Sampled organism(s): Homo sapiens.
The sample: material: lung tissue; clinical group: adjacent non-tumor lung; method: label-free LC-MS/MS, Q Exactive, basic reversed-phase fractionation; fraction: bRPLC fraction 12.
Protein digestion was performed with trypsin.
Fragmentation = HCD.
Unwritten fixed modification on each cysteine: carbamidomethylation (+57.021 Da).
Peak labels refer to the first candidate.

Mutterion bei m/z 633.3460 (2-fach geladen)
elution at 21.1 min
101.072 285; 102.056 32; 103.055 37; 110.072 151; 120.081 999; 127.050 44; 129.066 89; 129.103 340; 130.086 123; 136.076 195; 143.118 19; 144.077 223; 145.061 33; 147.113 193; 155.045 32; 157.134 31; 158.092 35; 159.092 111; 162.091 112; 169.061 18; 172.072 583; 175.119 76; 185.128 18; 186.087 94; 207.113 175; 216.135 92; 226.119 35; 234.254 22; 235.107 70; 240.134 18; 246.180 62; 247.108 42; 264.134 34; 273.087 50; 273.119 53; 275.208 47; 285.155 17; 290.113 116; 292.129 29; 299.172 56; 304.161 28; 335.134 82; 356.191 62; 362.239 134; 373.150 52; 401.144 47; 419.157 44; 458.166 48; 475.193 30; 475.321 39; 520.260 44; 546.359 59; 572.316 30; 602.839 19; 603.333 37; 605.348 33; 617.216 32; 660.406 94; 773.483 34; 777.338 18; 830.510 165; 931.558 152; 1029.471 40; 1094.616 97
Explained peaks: Q immonium (101.072) | y1-H2O+ (129.103) | y1-NH3+ (130.086) | Y immonium (136.076) | a1+ (144.077) | y1+ (147.113) | b1+ (172.072) | y2+ (275.208) | GIN internal (285.155) | INA internal (299.172) | b2+ (335.134) | GINA internal (356.191) | y3+ (362.239) | b3-NH3+ (419.157) | b4-H2O+ (475.193) | y4+ (475.321) | y5+ (546.359) | y6+ (660.406) | y7+ (773.483) | y8+ (830.510) | y9+ (931.558) | y10+ (1094.616)
Suggested sequence: [Carbamyl]-QYTGINAISKK, probability 99%
Chemical formula: C55H92N16O18
Calculated monoisotopic mass: 1264.6776 Da
Error: -0.1 ppm
Cleavages seen: 10 of 10
Protein match: Actin-related protein 3 (ACTR3, P61158)
Residues: 255-265
Taxon: Homo sapiens
Order not fixed by the main ion series: none